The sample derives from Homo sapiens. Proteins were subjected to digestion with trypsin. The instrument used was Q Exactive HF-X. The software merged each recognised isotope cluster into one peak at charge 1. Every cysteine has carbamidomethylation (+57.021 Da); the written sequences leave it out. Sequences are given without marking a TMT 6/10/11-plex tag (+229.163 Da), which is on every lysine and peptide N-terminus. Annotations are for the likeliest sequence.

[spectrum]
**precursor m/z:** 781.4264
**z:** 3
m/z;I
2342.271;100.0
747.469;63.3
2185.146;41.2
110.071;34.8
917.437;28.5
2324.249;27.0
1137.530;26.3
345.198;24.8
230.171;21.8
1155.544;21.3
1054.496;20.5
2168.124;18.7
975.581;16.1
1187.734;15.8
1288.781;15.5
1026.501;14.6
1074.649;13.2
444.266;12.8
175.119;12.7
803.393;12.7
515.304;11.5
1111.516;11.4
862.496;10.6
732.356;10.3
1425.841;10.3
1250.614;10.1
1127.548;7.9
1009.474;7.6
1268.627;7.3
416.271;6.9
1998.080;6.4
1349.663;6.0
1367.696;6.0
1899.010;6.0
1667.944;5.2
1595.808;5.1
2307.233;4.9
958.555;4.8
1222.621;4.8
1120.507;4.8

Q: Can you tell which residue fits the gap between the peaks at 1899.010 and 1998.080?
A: They sit 99.070 apart, and that matches valine (V) (residue mass 99.068).

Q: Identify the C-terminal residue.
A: Arginine, i.e. R.

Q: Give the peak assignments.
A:
imm H	110.071
y1	175.119
intact tag	230.171
b1	345.198
a2	416.271
b2	444.266
b3	515.304
b5	732.356
y4	747.469
b6	803.393
y5	862.496
b7	917.437
y6-NH3	958.555
y6	975.581
a8	1026.501
b8	1054.496
y7	1074.649
a9	1127.548
b9-H2O	1137.530
b9	1155.544
y8	1187.734
b10-H2O	1250.614
b10	1268.627
y9	1288.781
b11	1367.696
y10	1425.841
b13	1595.808
y13	1667.944
y15	1899.010
y16	1998.080
precursor	2342.271

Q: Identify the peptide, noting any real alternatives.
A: DVACGANHTLVLDSQKR
Match confidence: 0.99
Other candidates: n/a